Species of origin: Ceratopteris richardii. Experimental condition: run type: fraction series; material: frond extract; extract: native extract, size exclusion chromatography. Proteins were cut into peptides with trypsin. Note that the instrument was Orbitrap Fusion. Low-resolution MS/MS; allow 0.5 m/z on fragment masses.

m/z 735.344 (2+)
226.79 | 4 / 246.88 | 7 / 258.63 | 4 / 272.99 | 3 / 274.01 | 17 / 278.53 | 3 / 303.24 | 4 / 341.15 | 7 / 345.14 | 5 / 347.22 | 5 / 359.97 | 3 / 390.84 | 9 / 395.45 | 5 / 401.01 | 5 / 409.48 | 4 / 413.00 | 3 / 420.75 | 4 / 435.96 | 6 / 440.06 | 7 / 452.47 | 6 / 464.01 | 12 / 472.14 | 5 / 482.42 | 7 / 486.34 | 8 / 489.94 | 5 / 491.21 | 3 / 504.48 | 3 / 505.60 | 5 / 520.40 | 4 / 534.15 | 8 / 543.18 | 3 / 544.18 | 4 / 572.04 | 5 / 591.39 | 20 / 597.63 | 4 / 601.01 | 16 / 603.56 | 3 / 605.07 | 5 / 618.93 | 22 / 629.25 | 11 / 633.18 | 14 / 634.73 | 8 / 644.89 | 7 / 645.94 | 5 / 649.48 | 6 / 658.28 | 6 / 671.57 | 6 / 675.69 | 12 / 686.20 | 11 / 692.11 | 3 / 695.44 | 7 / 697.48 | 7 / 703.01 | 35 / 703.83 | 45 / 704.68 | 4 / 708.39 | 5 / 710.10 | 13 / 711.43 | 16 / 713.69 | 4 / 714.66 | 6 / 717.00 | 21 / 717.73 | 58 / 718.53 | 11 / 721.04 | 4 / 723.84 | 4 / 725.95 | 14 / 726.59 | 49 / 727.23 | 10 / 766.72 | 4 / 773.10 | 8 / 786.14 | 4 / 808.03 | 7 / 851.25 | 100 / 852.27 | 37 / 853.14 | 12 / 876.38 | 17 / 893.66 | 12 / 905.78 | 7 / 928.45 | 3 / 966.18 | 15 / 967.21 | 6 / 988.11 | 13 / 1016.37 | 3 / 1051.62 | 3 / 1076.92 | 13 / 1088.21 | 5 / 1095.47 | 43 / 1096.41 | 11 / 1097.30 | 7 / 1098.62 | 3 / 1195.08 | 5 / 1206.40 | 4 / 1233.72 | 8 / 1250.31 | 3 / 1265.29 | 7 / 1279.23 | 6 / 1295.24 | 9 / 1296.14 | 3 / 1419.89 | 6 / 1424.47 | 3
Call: GM[+15.9949]AVEDPSANHGLR (secure)
PTMs: oxidation on M2
Elemental formula: C59H96N20O22S
Theoretical neutral mass: 1468.6729 Da
Bonds covered: 7 of 13
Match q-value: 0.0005
From protein: Lipoxygenase (KP509_04G085100, A0A8T2UYV8)
Protein positions: 694-707
Organism: Ceratopteris richardii
Measured neutral mass: 1468.673 Da
Order not shown by the fragments: G1-M2, A3-V4, P7-N10, G12-L13
Explained peaks: y3 at 345.14, y4-H2O at 464.01, b6-H2O at 601.01, b6 at 618.93, y12++ at 633.18, precursor-H2O++ at 726.59, y8 at 851.25, y8 isotope at 852.27, y9 at 966.18, y9 isotope at 967.21, b10 at 988.11, y10 at 1095.47, y10 isotope at 1096.41, y12 at 1265.29, b13 at 1295.24, b13 isotope at 1296.14